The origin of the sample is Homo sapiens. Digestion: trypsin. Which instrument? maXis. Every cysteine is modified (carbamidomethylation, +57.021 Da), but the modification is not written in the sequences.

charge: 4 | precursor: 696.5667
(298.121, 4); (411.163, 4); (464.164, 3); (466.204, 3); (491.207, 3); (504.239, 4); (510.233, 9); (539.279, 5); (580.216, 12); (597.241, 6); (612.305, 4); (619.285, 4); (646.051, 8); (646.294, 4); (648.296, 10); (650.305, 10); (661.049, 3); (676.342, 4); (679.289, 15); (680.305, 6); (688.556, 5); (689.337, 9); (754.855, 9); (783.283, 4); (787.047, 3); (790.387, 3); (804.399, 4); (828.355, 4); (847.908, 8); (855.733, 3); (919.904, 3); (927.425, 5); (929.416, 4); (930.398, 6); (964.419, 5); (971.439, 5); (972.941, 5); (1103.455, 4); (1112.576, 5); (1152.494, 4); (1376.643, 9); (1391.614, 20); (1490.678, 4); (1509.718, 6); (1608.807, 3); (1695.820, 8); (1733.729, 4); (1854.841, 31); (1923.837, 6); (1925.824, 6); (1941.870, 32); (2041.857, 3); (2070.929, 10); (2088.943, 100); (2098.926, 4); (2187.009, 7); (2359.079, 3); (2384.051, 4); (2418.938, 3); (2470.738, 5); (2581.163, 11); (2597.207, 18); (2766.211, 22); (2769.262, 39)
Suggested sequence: none found